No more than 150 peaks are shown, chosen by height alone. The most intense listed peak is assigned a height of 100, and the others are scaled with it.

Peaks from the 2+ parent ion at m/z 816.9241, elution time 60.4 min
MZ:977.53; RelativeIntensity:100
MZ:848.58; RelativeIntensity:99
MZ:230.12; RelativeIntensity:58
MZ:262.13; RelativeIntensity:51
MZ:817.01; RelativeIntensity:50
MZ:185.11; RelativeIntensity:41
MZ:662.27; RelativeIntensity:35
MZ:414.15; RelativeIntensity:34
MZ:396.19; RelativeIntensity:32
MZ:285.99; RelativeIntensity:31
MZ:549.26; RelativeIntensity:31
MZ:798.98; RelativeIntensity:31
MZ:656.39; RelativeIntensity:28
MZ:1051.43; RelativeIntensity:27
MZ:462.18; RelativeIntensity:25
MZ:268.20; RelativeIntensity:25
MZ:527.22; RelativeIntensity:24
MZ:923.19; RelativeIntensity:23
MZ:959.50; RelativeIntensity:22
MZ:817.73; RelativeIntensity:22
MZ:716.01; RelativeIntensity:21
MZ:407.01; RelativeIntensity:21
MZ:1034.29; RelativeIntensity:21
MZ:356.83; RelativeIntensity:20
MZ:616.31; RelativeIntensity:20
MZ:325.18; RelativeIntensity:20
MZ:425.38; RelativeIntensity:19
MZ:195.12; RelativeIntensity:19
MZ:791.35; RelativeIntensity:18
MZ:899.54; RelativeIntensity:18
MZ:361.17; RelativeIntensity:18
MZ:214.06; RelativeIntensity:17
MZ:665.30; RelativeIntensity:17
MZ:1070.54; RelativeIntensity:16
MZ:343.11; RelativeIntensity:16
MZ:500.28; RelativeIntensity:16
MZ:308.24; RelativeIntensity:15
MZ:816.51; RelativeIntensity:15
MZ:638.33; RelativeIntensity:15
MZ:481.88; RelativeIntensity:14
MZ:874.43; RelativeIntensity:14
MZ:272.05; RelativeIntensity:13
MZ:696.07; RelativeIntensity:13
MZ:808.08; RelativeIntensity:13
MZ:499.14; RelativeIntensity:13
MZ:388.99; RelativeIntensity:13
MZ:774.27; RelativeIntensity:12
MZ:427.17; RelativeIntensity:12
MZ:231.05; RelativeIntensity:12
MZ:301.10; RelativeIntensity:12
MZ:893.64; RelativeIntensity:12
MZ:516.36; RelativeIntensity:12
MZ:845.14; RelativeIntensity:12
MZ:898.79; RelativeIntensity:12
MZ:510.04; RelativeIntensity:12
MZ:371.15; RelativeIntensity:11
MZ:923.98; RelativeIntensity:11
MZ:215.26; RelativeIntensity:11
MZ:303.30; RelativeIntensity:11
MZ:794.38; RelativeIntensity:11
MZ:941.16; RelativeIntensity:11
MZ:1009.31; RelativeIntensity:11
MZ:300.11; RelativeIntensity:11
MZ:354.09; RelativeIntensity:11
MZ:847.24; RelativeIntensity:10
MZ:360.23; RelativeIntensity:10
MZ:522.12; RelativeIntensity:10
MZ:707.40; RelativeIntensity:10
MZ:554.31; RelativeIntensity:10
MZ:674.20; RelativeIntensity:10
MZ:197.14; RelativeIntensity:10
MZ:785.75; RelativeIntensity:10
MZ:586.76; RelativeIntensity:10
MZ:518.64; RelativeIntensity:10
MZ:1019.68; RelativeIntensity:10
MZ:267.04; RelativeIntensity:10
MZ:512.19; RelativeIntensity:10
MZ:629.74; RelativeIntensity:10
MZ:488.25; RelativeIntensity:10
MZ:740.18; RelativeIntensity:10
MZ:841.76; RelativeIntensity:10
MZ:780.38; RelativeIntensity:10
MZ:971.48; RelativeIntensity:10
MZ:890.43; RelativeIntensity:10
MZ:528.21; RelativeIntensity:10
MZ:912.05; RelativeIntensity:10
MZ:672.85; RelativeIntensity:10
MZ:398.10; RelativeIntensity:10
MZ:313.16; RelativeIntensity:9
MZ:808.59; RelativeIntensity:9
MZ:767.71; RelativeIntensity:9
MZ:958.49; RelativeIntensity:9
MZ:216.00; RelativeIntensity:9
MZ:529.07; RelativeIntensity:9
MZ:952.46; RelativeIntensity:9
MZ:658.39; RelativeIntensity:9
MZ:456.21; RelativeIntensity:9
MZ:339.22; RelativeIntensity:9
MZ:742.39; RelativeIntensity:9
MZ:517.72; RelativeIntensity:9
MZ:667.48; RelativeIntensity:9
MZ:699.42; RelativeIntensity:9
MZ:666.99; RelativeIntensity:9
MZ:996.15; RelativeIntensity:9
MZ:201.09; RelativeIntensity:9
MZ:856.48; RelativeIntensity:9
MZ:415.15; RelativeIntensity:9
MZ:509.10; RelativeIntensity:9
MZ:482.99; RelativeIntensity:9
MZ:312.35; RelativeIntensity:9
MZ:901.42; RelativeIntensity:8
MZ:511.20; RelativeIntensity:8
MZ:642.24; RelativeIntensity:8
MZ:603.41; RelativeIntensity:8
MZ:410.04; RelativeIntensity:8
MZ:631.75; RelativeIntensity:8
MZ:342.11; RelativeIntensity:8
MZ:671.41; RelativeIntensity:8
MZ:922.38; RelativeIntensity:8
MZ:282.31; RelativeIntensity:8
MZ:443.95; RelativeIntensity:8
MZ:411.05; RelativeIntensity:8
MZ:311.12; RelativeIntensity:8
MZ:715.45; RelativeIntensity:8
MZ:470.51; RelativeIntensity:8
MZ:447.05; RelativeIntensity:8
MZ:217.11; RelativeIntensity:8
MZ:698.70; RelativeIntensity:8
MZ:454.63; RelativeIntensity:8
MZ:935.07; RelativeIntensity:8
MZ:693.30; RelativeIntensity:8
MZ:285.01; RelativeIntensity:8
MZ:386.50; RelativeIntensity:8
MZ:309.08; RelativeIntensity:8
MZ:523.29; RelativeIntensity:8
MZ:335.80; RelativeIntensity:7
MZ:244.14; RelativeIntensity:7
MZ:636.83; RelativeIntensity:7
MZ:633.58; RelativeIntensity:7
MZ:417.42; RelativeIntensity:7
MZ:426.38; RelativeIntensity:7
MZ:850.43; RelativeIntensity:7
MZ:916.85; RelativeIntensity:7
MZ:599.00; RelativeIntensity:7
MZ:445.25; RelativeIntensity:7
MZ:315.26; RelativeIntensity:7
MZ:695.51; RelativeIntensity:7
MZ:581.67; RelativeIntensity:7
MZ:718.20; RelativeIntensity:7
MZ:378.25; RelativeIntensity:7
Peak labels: 185.11 b2, 244.14 y2-H2O, 262.13 y2, 268.20 b3-H2O, 285.99 b3, 361.17 y3, 396.19 b4-H2O or y7²⁺, 414.15 b4, 415.15 b4 13C, 445.25 y4-NH3, 462.18 y4, 527.22 b5, 528.21 b5 13C, 549.26 y5, 638.33 b6-H2O, 656.39 b6, 662.27 y6, 791.35 y7, 808.08 parent-H2O²⁺, 848.58 y8, 971.48 b9, 977.53 y9
Peptide call: ALTQLEEGELSTVDK
Confidence in the match: 90%
Formula: C69H117N17O28
Theoretical neutral mass: 1631.8254 Da
Protein: Prolyl 4-hydroxylase subunit alpha-1 (P4ha1, Q60715)
Position in protein: 190-204
Species: Mus musculus
Stretches of unproven order: A1-L2, D14-K15

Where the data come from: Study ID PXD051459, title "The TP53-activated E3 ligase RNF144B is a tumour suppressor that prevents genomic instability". This one is from Mus musculus. The study asks which proteins the TP53 target E3 ubiquitin ligase RNF144B controls during suppression of transformation. Oncogene-expressing (E1A and HRas G12V) mouse embryonic fibroblasts carrying a control shRNA against Renilla luciferase or an shRNA against Rnf144b were compared by label-free steady-state proteomics in three biological replicates each. The sample: material: oncogene-expressing (E1A, HRas G12V) mouse embryonic fibroblasts; genotype: control shRNA (Renilla); medium: DMEM with 10% FBS. Digestion protease: trypsin. Tandem mass spectra were obtained on Orbitrap Eclipse by means of HCD fragmentation. MS2 resolution: low (0.5 m/z tolerance).